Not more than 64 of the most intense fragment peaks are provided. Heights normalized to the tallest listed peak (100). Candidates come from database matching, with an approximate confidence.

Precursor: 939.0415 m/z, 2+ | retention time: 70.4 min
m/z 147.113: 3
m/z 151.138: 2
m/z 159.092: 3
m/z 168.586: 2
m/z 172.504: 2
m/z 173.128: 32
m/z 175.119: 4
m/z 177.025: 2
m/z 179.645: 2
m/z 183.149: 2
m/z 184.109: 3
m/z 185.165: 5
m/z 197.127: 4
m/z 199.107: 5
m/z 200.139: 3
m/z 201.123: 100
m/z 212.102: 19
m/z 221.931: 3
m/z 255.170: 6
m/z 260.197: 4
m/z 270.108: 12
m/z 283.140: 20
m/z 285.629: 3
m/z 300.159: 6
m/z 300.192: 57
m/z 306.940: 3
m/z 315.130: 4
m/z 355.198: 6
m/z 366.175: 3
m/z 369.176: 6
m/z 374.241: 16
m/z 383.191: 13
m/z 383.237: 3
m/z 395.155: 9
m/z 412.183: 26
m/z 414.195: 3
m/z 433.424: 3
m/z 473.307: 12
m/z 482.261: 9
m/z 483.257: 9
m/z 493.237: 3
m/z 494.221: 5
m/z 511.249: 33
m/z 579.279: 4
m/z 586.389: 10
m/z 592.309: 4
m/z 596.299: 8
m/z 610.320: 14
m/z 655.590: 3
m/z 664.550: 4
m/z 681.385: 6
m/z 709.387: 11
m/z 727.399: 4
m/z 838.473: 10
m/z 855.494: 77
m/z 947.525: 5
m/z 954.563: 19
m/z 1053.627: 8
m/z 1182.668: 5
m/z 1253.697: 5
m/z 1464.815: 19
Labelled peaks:
  147.113 y1
  173.128 a2
  184.109 int. PN-CO
  197.127 int. VP
  201.123 b2
  212.102 int. PN
  260.197 y2
  270.108 int. PGD
  283.140 int. PNA
  300.192 b3
  315.130 int. NAE
  369.176 int. VPGD
  374.241 y3
  383.191 int. PGDI
  412.183 int. PNAE
  414.195 int. NAEV
  473.307 y4
  482.261 int. PGDIV
  511.249 int. PNAEV
  586.389 y5
  610.320 int. PNAEVV
  838.473 y8-NH3
  855.494 y8
  954.563 y9
  1053.627 y10
  1182.668 y11
  1253.697 y12
  1464.815 y14
Candidate: TVVIPNAEVVPGDIVNLK (99%)
Chemical formula: C85H145N21O26 | Backbone bonds with an ion: 13 of 17 | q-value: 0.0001 | Source protein: P-type Na(+) transporter (MMYC01_202204, A0A175WDK3) | Protein positions: 130-147 | Taxon: Madurella mycetomatis | Observed mass: 1876.068 Da | Residues the ladder does not order: T1-V2, P5-N6, P11-D13

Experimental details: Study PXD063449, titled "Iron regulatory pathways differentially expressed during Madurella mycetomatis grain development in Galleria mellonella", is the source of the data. Material from Madurella mycetomatis was analysed. Sample conditions: strain: MM55; material: mycelia; treatment: iron limitation; time: 7 days; medium: iron-deplete yeast nitrogen base with glucose and glutamine, pH 6.5; extract: SDS lysate, FASP tryptic digest. Protease for the digest: trypsin. Spectra from Q Exactive, fragmentation method HCD.